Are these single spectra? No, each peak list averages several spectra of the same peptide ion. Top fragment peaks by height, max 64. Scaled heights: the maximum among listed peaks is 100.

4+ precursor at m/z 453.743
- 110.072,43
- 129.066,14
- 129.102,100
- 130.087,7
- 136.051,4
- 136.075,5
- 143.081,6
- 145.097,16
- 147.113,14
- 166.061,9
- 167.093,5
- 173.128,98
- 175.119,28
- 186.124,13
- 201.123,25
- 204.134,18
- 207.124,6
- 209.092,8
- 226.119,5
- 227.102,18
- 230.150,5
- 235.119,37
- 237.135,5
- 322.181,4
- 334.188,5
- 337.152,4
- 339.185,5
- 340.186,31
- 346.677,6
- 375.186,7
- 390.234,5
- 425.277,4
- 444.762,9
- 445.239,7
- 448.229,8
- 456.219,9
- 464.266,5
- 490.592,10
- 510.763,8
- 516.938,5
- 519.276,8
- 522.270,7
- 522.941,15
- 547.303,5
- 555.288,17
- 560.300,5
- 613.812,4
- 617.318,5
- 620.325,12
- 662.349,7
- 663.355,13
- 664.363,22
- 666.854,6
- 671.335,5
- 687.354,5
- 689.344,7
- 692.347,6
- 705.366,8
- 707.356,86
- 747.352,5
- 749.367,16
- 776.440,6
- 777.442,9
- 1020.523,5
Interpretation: T(+15.99)KPHVNVGTIGHVDHGK
Confidence: 99%
Elemental formula: C78H126N26O24
Calculated monoisotopic mass: 1810.9438 Da
Share of listed intensity explained: 36%
Cleavages seen: 12 of 16
Order taken from the database: T1-K2, G8-I10, D14-H15
Fragment matches: 147.113 y1 | 204.134 y2 | 456.219 y4 | 555.288 y5 | 692.347 y6 | 346.677 y6++ | 749.367 y7 | 375.186 y7++ | 1020.523 y10 | 510.763 y10++ | 560.300 y11++ | 617.318 y12++ | 666.854 y13++ | 490.592 y14+++ | 522.941 y15+++ | 129.102 y1-H2O | 130.087 y1-NH3 | 186.124 y2-H2O | 334.188 internal PHV | 448.229 internal PHVN | 547.303 internal PHVNV | 110.072 Imm-H

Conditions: The sample is from Escherichia coli. Frag. method: HCD.